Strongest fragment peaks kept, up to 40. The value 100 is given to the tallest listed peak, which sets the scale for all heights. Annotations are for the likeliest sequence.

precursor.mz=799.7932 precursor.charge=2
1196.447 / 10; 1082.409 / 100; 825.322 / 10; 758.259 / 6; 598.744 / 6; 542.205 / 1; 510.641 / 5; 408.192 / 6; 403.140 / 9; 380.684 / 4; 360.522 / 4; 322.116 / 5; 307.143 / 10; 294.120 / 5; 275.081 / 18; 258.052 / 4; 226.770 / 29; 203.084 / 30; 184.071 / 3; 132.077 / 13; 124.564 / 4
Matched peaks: 307.14 (y2+ +C[Carbamidomethyl]K) | 408.19 (y3+ +T) | 825.32 (y7+) | 1082.41 (y9+ +PC[Carbamidomethyl]) | 1196.45 (y10+ +N) | 275.08 (b2+ +NC[Carbamidomethyl]) | 403.14 (b3+ +Q) | 258.05 (b2-NH3+)
Proposed peptides:
- NC[Carbamidomethyl]QNPC[Carbamidomethyl]C[Carbamidomethyl]DAATC[Carbamidomethyl]K (99%)
PTMs: carbamidomethylation on C2, carbamidomethylation on C6, carbamidomethylation on C7 and carbamidomethylation on C12 | Formula: C58H95N21O24S4 | Monoisotopic mass: 1597.5742 Da | Error: -1.5 ppm | Explained intensity: 59% | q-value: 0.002 | Observed mass: 1597.572 Da | Stretches of unproven order: N1-C2, P5-C6, C7-A10, C12-K13

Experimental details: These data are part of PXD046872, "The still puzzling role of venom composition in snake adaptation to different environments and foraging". Venoms from five sympatric pit viper species (Bothrocophias hyoprora, Bothrops taeniatus, Bothrops bilineatus smaragdinus, Bothrops brazili, Bothrops atrox) collected in the wild in the Amazon rainforest were compared. The aim was to see whether venom composition relates to arboreal versus terrestrial habitat or to species dispersal. Venom gland transcriptomes served as the database for shotgun proteomics of venoms pooled per species, each injected three times. Sample details: material: venom (pooled per species); extract: in-solution tryptic digest (FASP); setting: wild-caught, Amazon rainforest. Peptides were produced with trypsin as the protease. For these measurements the instrument was Orbitrap Exploris 480.